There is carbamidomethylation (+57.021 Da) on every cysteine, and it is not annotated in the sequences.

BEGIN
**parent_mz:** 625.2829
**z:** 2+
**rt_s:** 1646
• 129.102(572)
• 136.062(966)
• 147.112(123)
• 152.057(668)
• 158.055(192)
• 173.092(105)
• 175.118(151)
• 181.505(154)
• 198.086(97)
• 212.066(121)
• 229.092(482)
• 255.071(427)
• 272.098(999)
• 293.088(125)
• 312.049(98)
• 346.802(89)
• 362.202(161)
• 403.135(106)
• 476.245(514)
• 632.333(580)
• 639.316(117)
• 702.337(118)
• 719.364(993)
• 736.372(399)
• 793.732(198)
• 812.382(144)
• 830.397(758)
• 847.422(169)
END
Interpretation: [Carbamyl]-NNMQSGVNNTK
Confidence: high, 85%
Runners-up: none
Formula: C47H80N18O20S
Theoretical neutral mass: 1248.5517 Da
Backbone bonds with an ion: 8 of 10
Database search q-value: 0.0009
Measured neutral mass: 1248.551 Da
Annotation: 129.102 (y1-H2O+) | 147.112 (y1+) | 158.055 (b1+) | 229.092 (int(NN)) | 255.071 (b2-NH3+) | 272.098 (b2+) | 362.202 (y3+) | 403.135 (b3+) | 476.245 (y4+) | 632.333 (y6+) | 702.337 (y7-NH3+) | 719.364 (y7+) | 830.397 (y8-NH3+) | 847.422 (y8+)

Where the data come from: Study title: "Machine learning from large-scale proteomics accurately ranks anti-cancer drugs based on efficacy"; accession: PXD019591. The sample was obtained from Homo sapiens. Sample details: material: cancer cell line. Digest: trypsin. Analysis was carried out on Q Exactive Plus.